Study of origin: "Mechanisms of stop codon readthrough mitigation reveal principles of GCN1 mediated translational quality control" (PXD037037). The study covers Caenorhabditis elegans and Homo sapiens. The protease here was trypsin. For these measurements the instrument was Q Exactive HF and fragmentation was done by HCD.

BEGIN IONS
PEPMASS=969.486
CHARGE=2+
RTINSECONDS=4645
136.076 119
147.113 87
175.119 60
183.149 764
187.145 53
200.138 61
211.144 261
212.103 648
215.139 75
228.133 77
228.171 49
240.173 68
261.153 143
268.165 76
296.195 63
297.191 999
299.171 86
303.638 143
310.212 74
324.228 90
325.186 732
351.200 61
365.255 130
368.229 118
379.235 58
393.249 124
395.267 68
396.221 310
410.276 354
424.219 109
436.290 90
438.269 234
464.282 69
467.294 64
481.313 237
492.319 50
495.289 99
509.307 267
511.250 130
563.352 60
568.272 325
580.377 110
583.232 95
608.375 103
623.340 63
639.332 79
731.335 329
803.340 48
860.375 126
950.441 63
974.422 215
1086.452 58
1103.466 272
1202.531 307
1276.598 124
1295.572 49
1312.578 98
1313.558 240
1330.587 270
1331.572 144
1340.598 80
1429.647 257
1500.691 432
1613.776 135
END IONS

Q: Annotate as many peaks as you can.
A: y1 +K at 147.113, y2 +N at 261.153, y3 +Y at 424.219, y4 +S at 511.250, y5 +G at 568.272, y6 +Y at 731.335, y7 +E at 860.375, y8 +N at 974.422, y9 +E at 1103.466, y10 +V at 1202.531, y11 +Q at 1330.587, y12 +V at 1429.647, y13 +A at 1500.691, y14 +I at 1613.776, b3 +GGP at 212.103, b4 +I at 325.186, b5 +I at 438.269, b6 +A at 509.307, b7 +V at 608.375, y11-H2O at 1312.578, y11-NH3 at 1313.558, a4 at 297.191, a5 at 410.276, a6 at 481.313, a7 at 580.377, int. PI-CO at 183.149, int. VQ-CO at 200.138, int. PI at 211.144, int. VQ at 228.133, int. GPI at 268.165, int. AVQ at 299.171, int. PII at 324.228, int. PIIA at 395.267, Imm-Y at 136.076

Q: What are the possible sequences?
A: GGPIIAVQVENEYGSYNK (prob. 0.99)